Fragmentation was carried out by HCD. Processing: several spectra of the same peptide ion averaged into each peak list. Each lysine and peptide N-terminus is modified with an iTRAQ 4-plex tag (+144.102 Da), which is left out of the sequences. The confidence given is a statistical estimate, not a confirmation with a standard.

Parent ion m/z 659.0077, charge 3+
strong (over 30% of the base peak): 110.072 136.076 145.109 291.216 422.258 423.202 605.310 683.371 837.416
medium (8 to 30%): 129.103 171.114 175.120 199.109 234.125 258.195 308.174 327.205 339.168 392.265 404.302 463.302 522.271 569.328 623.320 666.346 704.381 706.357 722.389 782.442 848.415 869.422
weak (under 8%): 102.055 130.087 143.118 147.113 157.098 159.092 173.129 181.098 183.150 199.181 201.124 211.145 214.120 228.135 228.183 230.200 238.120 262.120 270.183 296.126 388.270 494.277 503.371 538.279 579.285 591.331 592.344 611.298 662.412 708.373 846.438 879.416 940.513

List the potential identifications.
YDVTVDPTGTVNFMK
Estimated probability: 99%
Not ruled out: n/a

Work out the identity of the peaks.
136.076 → imm. Y
145.109 → cleaved tag
171.114 → int. PT-CO
173.129 → int. VT-CO
181.098 → int. PT-H2O
199.109 → int. PT
201.124 → int. VT
214.120 → int. VN
234.125 → int. NF-CO
262.120 → int. NF
291.216 → y1
308.174 → b1
422.258 → y2
423.202 → b2
494.277 → a3
522.271 → b3
569.328 → y3
605.310 → b4-H2O
623.320 → b4
666.346 → y4-NH3
683.371 → y4
704.381 → b5-H2O
722.389 → b5
782.442 → y5
837.416 → b6
940.513 → y7

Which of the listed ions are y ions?
y1, y2, y3, y4, y5 and y7.

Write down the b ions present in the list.
b1, b2, b3, b4, b5 and b6.

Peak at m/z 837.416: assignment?
m/z 837.416 is b6: the first 6 residues (YDVTVD), charge 1+.